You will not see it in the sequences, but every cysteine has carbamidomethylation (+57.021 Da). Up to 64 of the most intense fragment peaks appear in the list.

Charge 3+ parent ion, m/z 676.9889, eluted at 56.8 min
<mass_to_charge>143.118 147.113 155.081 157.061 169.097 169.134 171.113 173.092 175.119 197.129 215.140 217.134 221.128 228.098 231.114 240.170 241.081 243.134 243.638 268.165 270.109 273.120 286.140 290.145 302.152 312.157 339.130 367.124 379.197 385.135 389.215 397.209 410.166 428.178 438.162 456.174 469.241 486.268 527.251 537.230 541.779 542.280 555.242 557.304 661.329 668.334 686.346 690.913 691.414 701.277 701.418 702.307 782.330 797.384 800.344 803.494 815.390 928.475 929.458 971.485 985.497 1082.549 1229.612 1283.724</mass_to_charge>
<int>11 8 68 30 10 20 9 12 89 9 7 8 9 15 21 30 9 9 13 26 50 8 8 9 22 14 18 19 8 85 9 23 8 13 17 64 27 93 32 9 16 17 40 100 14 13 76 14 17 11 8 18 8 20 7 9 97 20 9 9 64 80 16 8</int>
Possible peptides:
1) SSAPGDDAVFPGIEEAPVDR - confident
Intensity explained: 80% | Backbone bonds with an ion: 12 of 19 | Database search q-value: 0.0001 | Protein: Orotidine 5'-phosphate decarboxylase (MMYC01_201197, A0A175VS03) | Order not fixed by the main ion series: S1-A8
Assigned peaks: 143.118 int(AV-CO), 155.081 int(PG), 157.061 b(2)-H2O, 169.097 int(AP), 169.134 int(PV-CO), 171.113 int(AV), 175.119 y(1), 197.129 int(PV), 215.140 int(IE-CO), 228.098 b(3)-H2O, 243.134 int(IE), 243.638 y(4)++, 268.165 int(PGI), 270.109 int(PGD), 273.120 y(2)-NH3, 286.140 int(DAV), 290.145 y(2), 302.152 int(FPG), 312.157 int(PVD), 385.135 int(PGDD), 389.215 y(3), 397.209 int(PGIE), 456.174 int(PGDDA), 469.241 y(4)-NH3, 486.268 y(4), 541.779 y(10)++, 542.280 y(10)++ 13C, 555.242 int(PGDDAV), 557.304 y(5), 668.334 y(6)-H2O, 686.346 y(6), 701.277 b(8), 782.330 b(9)-H2O, 797.384 y(7)-H2O, 800.344 b(9), 815.390 y(7), 928.475 y(8), 985.497 y(9), 1082.549 y(10), 1229.612 y(11)

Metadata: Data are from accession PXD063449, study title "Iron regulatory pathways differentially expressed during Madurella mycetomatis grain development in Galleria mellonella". This sample is of Madurella mycetomatis origin. Experimental condition: strain: MM55; material: mycelia; treatment: iron limitation; time: 7 days; medium: iron-deplete yeast nitrogen base with glucose and glutamine, pH 6.5; extract: SDS lysate, FASP tryptic digest. Proteins were proteolysed with trypsin. The instrument in this experiment was Q Exactive; ions were fragmented by HCD.